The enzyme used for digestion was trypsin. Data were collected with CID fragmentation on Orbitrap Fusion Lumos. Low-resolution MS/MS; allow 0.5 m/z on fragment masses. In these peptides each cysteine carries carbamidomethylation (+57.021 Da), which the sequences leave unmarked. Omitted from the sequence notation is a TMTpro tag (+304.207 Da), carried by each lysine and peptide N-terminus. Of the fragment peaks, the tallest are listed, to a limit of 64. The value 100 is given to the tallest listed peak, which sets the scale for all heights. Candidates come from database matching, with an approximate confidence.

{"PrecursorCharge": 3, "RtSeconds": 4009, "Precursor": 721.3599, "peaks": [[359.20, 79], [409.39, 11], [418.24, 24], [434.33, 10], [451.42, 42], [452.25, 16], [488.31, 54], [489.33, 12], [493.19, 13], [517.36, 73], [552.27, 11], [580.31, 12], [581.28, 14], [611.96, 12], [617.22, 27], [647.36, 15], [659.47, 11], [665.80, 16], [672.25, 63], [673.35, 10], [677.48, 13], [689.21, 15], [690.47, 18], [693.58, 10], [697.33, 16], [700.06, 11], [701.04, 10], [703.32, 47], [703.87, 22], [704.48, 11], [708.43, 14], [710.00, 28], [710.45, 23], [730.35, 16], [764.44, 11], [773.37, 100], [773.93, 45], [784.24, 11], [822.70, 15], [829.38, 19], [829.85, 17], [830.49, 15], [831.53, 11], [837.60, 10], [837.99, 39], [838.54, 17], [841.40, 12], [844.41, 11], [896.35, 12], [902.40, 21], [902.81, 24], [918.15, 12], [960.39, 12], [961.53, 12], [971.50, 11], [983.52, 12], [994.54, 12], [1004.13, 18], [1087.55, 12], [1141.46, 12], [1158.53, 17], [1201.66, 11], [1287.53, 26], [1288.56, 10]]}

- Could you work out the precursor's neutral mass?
  From (m/z − 1.00728) × 3 we get 2161.058 Da.

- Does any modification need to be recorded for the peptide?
  Negative.

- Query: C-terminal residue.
  Arginine (R)

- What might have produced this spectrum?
  1. IVPTDMNDQNLEEPSR 0.99

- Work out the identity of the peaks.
  y3 = 359.20, b1 = 418.24, y4 = 488.31, b2 = 517.36, y5 = 617.22, y6 = 730.35, b11-18(2+) = 764.44, b11(2+) = 773.37, b12(2+) = 837.99, y7 = 844.41, b13(2+) = 902.40, b6 = 961.53, b15(2+) = 994.54, y9 = 1087.55, y10 = 1201.66

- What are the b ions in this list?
  b1, b2, b6, b11, b12, b13 and b15.

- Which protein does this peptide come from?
  Alpha-1,2-mannosyltransferase ALG9 (ALG9, Q9H6U8), residues 511 to 526.

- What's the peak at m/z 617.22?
  m/z 617.22 = y5; the last 5 residues (EEPSR), charge 1+.